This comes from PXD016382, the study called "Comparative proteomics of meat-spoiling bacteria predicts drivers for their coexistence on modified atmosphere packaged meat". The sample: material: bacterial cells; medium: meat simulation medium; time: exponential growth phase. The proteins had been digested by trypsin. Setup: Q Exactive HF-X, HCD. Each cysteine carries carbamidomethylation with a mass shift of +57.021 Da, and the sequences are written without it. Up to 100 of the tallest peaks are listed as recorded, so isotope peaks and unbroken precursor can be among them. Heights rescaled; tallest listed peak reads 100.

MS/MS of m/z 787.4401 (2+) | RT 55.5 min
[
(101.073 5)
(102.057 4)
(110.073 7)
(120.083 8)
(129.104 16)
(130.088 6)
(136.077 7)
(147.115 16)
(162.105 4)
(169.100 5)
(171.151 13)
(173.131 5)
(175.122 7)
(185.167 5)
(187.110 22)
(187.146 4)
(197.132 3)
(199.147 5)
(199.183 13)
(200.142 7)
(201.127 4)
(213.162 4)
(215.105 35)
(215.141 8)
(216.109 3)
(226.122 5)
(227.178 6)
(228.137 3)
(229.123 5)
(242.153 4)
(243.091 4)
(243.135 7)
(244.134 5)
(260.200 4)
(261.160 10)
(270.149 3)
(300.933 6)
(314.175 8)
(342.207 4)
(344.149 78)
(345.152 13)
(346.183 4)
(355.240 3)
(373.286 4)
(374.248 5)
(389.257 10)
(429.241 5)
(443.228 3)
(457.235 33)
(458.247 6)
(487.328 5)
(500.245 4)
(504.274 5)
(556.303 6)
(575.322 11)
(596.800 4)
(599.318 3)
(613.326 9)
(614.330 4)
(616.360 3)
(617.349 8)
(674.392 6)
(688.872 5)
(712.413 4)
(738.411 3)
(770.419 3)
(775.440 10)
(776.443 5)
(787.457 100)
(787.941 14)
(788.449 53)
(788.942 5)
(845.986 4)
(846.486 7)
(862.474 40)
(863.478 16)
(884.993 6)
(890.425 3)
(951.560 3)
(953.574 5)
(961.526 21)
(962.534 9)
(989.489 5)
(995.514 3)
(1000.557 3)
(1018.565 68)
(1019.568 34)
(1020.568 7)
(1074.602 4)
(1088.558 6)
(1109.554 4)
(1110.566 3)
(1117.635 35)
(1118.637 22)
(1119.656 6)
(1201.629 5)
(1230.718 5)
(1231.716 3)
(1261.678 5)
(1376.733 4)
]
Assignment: DVEIVGVSTVADTIR
Probability correct: 0.99
PTMs: none | Mass error: +18.9 ppm | Protein: DNA repair protein RadA (radA, A0AAW9K5P1) | Protein's organism: Carnobacterium maltaromaticum
Peak identities:
| m/z | ion |
|---|---|
| 344.15 | b3 |
| 1018.57 | y10 |
| 862.47 | y8 |
| 1117.64 | y11 |
| 215.11 | b2 |
| 1019.57 | y10 13C |
| 457.24 | b4 |
| 187.11 | a2 |
| 1118.64 | y11 13C |
| 863.48 | y8 13C |
| 345.15 | b3 13C |
| 575.32 | y5 |
| 775.44 | y7 |
| 389.26 | y3 |
| 613.33 | b6 |
| 215.14 | internal-TI |
| 175.12 | y1 |
| 243.14 | internal-EI |
| 1020.57 | y10 13C2 |
| 674.39 | y6 |
| 556.30 | b5 |
| 429.24 | a4 |
| 185.17 | internal-IV-CO |
| 229.12 | internal-VE |
| 173.13 | internal-TV-CO |
| 1230.72 | y12 |
| 244.13 | internal-GVS |
| 226.12 | internal-GVS-H2O |
| 776.44 | y7 13C |
| 102.06 | immonium E |
| 213.16 | internal-IV |
| 187.15 | internal-TI-CO |
| 614.33 | b6 13C |
| 342.21 | internal-VEI |
| 201.13 | internal-TV |
| 1231.72 | y12 13C |
| 1000.56 | y10-H2O |
| 216.11 | b2 13C |
| 197.13 | internal-TI-H2O |